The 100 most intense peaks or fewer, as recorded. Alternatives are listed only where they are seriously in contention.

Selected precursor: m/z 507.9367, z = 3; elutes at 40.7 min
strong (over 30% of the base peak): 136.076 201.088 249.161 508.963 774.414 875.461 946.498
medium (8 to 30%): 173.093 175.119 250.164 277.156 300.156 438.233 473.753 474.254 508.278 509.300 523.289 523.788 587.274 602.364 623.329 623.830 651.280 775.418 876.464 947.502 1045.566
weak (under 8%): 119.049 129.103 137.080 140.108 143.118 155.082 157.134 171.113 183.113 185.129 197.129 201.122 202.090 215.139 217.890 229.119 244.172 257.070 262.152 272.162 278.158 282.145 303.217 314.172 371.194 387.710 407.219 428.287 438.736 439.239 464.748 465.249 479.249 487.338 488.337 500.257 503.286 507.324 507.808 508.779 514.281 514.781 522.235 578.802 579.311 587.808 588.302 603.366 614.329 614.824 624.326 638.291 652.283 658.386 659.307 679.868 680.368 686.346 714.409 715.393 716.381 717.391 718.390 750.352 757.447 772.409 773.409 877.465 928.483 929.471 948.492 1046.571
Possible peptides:
#1 YLAEVATGDDK(prop)KR | fair
#2 YLAEVATGDDKK(prop)R | speculative
Too few site-determining ions to place the modification firmly.
Protein: 14-3-3 protein sigma (SFN, P31947)
Residues: 130-142
Taxon: Homo sapiens
Fragment matches under the best match: 136.076 is imm. Y; 137.080 is imm. Y iso1; 143.118 is int(VA-CO); 155.082 is int(AT-H2O); 157.134 is int(LA-CO); 171.113 is int(VA); 173.093 is int(AT); 175.119 is y1; 185.129 is int(LA); 201.088 is int(AE); 202.090 is int(AE) iso1; 229.119 is int(EV); 244.172 is y3^2+; 249.161 is a2; 250.164 is a2 iso1; 272.162 is int(VAT); 277.156 is b2; 278.158 is b2 iso1; 300.156 is int(DK(prop)); 303.217 is y2; 314.172 is int(LAE); 371.194 is int(AEVA); 387.710 is y6^2+; 438.233 is y7^2+; 438.736 is y7^2+ iso1; 439.239 is y7^2+ iso2; 464.748 is y8-H2O^2+; 465.249 is y8-H2O^2+ iso1; 473.753 is y8^2+; 474.254 is y8^2+ iso1; 487.338 is y3; 488.337 is y3 iso1; 514.281 is y9-H2O^2+; 523.289 is y9^2+; 523.788 is y9^2+ iso1; 578.802 is y10-H2O^2+; 587.808 is y10^2+; 602.364 is y4; 603.366 is y4 iso1; 623.329 is y11^2+; 623.830 is y11^2+ iso1; 624.326 is y11^2+ iso2; 679.868 is y12^2+; 680.368 is y12^2+ iso1; 717.391 is y5; 718.390 is y5 iso1; 774.414 is y6; 775.418 is y6 iso1; 875.461 is y7; 876.464 is y7 iso1; 877.465 is y7 iso2; 928.483 is y8-H2O; 929.471 is y8-NH3; 946.498 is y8; 947.502 is y8 iso1; 1045.566 is y9; 1046.571 is y9 iso1

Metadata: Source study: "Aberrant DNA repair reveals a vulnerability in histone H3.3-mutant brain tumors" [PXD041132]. Source organism: Homo sapiens. Sample details: strain: U2OS; material: cells (histone gel bands from total extract). Digestion of the proteins employed trypsin. Spectra from Q Exactive HF, fragmentation method HCD.